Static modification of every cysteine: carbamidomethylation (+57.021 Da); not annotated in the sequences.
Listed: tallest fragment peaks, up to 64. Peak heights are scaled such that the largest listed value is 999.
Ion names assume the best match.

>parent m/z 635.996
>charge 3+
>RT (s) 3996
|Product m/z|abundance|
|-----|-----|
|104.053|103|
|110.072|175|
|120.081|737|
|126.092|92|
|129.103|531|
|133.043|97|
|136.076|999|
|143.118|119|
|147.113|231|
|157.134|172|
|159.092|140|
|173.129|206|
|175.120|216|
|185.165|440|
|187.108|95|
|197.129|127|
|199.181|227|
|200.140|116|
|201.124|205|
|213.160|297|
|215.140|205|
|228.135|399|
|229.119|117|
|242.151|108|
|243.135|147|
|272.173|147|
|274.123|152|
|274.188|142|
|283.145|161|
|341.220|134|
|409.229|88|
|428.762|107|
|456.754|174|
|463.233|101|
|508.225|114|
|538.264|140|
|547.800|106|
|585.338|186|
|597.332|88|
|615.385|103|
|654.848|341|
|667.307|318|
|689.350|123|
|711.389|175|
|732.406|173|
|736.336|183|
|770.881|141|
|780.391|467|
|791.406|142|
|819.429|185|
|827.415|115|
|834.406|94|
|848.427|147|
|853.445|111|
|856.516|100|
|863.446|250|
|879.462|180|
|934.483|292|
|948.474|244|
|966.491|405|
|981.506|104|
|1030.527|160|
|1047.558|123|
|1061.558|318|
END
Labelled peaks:
y(1) +R: 175.120
y(4) +ESF: 538.264
y(5) +E: 667.307
y(6) +L: 780.391
y(7) +V: 879.462
y(8) +S: 966.491
b(7): 827.415
y(8)-H2O: 948.474
y(9)-H2O: 1061.558
imm M: 104.053
imm H: 110.072
imm F: 120.081
Assignment: HIDKTTMISVLEESFR (90%)
PTMs: none; Share of listed intensity explained: 26%

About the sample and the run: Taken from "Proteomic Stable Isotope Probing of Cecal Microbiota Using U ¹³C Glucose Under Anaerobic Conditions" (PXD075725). Experimental condition: organism: mouse cecal microbiota; treatment: 100% U-13C glucose labelling; medium: deoxygenated M9 medium with 0.3 g/L sodium thioglycolate; setting: anaerobic incubation. Digestion was done with trypsin. The fragmentation method was HCD, and the measurements were made on Orbitrap Fusion Lumos.